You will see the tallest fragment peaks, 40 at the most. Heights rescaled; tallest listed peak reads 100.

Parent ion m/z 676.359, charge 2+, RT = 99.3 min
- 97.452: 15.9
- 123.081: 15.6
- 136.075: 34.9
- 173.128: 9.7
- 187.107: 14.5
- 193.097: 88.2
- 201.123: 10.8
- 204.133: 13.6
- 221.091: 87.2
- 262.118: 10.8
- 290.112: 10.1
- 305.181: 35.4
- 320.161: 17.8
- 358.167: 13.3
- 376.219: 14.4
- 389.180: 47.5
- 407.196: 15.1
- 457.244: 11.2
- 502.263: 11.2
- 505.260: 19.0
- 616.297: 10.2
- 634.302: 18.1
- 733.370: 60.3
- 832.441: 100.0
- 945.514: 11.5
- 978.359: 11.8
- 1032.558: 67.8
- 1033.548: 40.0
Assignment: GYVSIVVEEATGK (prob. 99%)
Modifications: none | Elemental formula: C60H98N14O21 | Calculated mass: 1350.7031 Da | Cleavages seen: 10 of 12 | Protein match: C2 domain-containing protein (CHLRE_12g498950v5, A8JGI8) | Location: 9-21 | Precursor neutral mass: 1350.703 Da
Fragment annotation:
immonium Y	136.075
internal SI-CO	173.128
y2-NH3+	187.107
a2+	193.097
internal SI	201.123
y2+	204.133
b2+	221.091
y3+	305.181
b3+	320.161
y4+	376.219
b4-H2O+	389.180
b4+	407.196
b5-H2O+	502.263
y5+	505.260
y6-H2O+	616.297
y6+	634.302
y7+	733.370
y8+	832.441
y9+	945.514
y10+	1032.558

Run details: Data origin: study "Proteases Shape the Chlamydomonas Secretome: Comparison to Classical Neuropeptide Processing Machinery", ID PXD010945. Sample species: Chlamydomonas reinhardtii. Experimental condition: material: soluble secretome of mating gametes; extract: SDS-PAGE gel slice, tryptic digest. The sample was digested using trypsin. Spectra were acquired on Orbitrap Fusion.